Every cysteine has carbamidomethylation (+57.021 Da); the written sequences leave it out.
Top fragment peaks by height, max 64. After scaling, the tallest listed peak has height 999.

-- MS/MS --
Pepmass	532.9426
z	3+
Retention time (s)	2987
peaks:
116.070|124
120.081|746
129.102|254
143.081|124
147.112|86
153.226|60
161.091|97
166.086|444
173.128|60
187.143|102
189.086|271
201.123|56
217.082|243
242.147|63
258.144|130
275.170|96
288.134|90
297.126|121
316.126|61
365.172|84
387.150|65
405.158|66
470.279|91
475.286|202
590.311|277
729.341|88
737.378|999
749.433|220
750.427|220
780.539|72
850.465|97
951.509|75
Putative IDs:
  STSELQTIFDSIQK | 0.99
Chemical formula: C69H113N17O26 | Calculated monoisotopic mass: 1595.8043 Da | Mass error: +1.1 ppm | Share of listed intensity explained: 69% | Bonds covered: 9 of 13 | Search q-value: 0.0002 | Protein's organism: Nezara viridula | Precursor neutral mass: 1595.806 Da
Fragment assignments: y6 = 737.378; F immonium = 120.081; y5 = 590.311; b2 = 189.086; y1-H2O = 129.102; internal SE = 217.082; y4 = 475.286; y2-NH3 = 258.144; y7 = 850.465; a2 = 161.091; y2 = 275.170; b7-H2O = 729.341; y1 = 147.112; y8 = 951.509; b4 = 405.158; b4-H2O = 387.150; internal LQ = 242.147; internal SI-CO = 173.128; internal SI = 201.123

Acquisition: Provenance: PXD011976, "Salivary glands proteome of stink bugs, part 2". The sample was prepared from Nezara viridula. The sample: material: salivary glands; sex and stage: mature female; extract: soluble protein extract, trypsin digest. The protease here was trypsin. Tandem mass spectra were obtained on Q Exactive Plus.